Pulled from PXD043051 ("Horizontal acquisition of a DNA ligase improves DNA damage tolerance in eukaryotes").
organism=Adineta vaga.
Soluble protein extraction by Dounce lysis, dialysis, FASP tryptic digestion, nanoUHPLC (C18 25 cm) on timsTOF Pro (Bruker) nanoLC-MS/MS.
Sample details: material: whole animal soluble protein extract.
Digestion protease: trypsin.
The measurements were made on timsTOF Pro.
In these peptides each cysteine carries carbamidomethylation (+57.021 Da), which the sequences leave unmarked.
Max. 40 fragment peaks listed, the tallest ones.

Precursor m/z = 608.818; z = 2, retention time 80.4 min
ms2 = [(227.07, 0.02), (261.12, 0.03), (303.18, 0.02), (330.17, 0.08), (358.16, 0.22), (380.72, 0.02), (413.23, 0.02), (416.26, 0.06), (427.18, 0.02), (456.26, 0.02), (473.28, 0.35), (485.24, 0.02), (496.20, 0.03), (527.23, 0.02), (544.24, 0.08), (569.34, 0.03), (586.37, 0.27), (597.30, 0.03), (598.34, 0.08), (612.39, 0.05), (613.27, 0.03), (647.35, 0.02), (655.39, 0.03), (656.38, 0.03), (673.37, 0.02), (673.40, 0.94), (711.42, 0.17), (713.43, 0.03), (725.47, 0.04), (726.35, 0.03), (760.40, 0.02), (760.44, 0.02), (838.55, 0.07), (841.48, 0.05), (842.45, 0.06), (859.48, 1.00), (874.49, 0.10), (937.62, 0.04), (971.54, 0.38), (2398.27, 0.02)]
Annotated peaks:
b(2)-H2O 227.07
y(2) 303.18
a(3) 330.17
b(3) 358.16
y(3) 416.26
y(4)-NH3 456.26
y(4) 473.28
b(4) 544.24
y(5)-NH3 569.34
y(5) 586.37
b(5)-H2O 613.27
y(6)-H2O 655.39
y(6)-NH3 656.38
y(6) 673.40
b(6)-H2O 726.35
y(7)-H2O 841.48
y(7)-NH3 842.45
y(7) 859.48
Hits: {"(ac)-SDIWSLGIQR": 0.99}
Modifications: acetylation on the N-terminus
Formula: C54H85N15O17
Calculated monoisotopic mass: 1215.6248 Da
Cleavages seen: 6 of 9
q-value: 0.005
Precursor neutral mass: 1215.621 Da
Stretches of unproven order: S1-I3, Q9-R10